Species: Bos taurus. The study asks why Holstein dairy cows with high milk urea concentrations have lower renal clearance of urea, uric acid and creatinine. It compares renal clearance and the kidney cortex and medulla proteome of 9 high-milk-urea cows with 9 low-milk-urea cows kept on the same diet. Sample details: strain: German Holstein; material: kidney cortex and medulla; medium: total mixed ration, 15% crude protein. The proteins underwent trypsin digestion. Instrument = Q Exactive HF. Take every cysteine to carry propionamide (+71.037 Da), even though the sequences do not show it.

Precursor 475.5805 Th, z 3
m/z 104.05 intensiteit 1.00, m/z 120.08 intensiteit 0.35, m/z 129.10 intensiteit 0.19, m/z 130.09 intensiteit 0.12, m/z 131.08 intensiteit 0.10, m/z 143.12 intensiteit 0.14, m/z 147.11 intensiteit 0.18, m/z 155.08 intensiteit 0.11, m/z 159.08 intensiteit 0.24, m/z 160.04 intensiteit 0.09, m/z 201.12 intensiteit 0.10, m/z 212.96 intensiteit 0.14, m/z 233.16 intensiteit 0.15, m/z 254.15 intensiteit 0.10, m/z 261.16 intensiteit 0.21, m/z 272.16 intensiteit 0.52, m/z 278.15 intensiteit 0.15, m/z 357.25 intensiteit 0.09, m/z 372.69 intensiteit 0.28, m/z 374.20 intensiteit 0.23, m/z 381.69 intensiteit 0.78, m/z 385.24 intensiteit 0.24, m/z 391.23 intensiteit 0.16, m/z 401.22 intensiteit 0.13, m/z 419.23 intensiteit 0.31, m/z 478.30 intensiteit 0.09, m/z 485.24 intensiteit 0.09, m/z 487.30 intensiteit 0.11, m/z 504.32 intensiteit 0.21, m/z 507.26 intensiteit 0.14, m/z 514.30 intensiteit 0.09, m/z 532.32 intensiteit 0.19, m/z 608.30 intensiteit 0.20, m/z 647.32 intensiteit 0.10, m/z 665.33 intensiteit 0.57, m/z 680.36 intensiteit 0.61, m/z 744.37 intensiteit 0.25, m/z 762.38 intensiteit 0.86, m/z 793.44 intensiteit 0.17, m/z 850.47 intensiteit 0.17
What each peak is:
147.11 y1 +K
278.15 y2 +M
507.26 y4 +TQ
608.30 y5 +T
665.33 y6 +G
762.38 y7 +P
381.69 y7++
159.08 b2 +TG
272.16 b3 +I
385.24 b4 +I
532.32 b5 +F
129.10 y1-H2O
130.09 y1-NH3
647.32 y6-H2O
744.37 y7-H2O
372.69 y7-H2O++
254.15 b3-H2O
514.30 b5-H2O
131.08 a2
357.25 a4
504.32 a5
155.08 int PG
233.16 int IF-CO
261.16 int IF
485.24 int PGTTQ
104.05 imm M
120.08 imm F
First choice: TGIIFMPGTTQMK (firm)
Mods: none
Formula: C63H105N15O18S2
Calculated mass: 1423.7203 Da
Precursor mass error: -0.5 ppm
Share of listed intensity explained: 76%
Cleavages seen: 10 of 12
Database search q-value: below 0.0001
Taxon: Bos taurus
Order taken from the database: T1-G2, T10-Q11
Looks chimeric with: TGISDLFAK/2 at m/z 476.26, with y4 478.30, y6 680.36, y7 793.44, y8 850.47